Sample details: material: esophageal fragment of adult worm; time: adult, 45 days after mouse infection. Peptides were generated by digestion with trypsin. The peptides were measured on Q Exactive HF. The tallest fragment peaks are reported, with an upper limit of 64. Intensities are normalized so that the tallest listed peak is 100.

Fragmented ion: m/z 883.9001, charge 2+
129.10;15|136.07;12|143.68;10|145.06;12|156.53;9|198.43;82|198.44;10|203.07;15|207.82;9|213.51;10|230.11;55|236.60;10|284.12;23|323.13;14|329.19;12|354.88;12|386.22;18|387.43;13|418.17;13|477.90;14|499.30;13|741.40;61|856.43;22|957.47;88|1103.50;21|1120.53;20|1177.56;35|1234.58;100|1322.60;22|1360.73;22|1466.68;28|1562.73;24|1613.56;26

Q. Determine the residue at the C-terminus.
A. Asparagine, symbol N.

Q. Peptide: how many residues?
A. It contains 17 residues.

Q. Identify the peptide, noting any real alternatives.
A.
1. DSVGSSGGYTDNQLRPN [confident]

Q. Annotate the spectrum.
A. 136.07 (immonium Y) | 145.06 (GS internal) | 203.07 (b2) | 230.11 (y2) | 284.12 (b3-H2O) | 386.22 (y3) | 499.30 (y4) | 741.40 (y6) | 856.43 (y7) | 957.47 (y8) | 1103.50 (y9-NH3) | 1120.53 (y9) | 1177.56 (y10) | 1234.58 (y11)

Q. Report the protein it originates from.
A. Glycogen debranching enzyme (A0A3Q0KC14), residues 1471 to 1487.